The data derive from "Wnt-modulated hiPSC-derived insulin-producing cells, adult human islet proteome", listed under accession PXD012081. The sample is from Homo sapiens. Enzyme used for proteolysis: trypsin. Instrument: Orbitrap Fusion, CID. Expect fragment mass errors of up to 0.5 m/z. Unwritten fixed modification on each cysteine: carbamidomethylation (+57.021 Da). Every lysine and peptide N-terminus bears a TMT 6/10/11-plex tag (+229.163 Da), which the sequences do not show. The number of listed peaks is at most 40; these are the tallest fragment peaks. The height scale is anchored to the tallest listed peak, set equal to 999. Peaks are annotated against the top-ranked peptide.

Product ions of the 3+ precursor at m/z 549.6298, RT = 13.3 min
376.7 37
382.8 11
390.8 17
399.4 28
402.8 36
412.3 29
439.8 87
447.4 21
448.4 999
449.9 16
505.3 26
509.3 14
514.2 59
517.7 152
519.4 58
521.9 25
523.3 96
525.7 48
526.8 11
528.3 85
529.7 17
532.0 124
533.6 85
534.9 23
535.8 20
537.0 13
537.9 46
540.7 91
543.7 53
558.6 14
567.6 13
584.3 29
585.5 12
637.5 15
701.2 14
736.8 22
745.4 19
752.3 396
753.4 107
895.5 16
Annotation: y5 (584.3) | y7 (752.3) | y7²⁺ (376.7) | b5²⁺ (448.4) | b7²⁺ (532.0) | b11²⁺ (736.8) | b7-H2O²⁺ (523.3) | parent-H2O³⁺ (543.7) | y5+i (585.5) | y7+i (753.4)
Best candidate: RPCHDPAPLQAR
ID confidence: confident, 99%
Alternatives: none close
PTMs: only the fixed ones
Calculated mass: 1645.8674 Da
Error: +0.1 ppm
Matched intensity: 63%
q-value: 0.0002
Organism: Homo sapiens